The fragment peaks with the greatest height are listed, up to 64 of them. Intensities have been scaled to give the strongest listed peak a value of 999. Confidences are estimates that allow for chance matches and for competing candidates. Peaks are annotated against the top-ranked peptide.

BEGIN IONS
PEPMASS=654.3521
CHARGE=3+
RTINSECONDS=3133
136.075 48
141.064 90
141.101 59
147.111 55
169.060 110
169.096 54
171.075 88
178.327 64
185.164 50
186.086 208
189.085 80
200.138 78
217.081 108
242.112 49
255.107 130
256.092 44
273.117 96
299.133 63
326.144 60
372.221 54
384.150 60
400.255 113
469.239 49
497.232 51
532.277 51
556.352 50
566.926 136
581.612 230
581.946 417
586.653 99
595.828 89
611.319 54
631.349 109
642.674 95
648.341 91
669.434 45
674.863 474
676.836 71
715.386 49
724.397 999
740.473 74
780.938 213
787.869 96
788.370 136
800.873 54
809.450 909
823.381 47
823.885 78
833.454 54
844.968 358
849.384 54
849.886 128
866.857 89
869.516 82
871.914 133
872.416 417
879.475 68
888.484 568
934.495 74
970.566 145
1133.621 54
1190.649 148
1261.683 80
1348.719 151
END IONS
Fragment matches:
* 147.111 = y1
* 400.255 = y4
* 556.352 = y5
* 669.434 = y6
* 740.473 = y7
* 869.516 = y8
* 970.566 = y9
* 1133.621 = y10
* 1190.649 = y11
* 595.828 = y11++
* 1261.683 = y12
* 631.349 = y12++
* 1348.719 = y13
* 674.863 = y13++
* 724.397 = y14++
* 780.938 = y15++
* 809.450 = y16++
* 844.968 = y17++
* 888.484 = y18++
* 186.086 = b2
* 273.117 = b3
* 715.386 = y14-H2O++
* 879.475 = y18-H2O++
* 169.060 = b2-NH3
* 255.107 = b3-H2O
* 256.092 = b3-NH3
* 326.144 = b4-H2O
* 384.150 = b5-NH3
* 497.232 = b6-NH3
* 648.341 = precursor-H2O+++
* 136.075 = imm(Y)
Putative peptide: ANSAGIVSAGYTQ[+0.9840]ALRPGVK
ID confidence: 0.99
Modified residues: deamidation on Q13
Explained intensity: 63%
Bond coverage: 16 of 19
Measured neutral mass: 1960.034 Da
Residues the ladder does not order: A1-N2, P17-V19

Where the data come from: Organisms in this study: Yarrowia lipolytica and Rhodotorula toruloides. Sample details: strain: IFO0880; material: cells; method: label-free data-dependent acquisition, Orbitrap Fusion Lumos. Peptides were produced with trypsin as the protease. Fragmentation was carried out by HCD.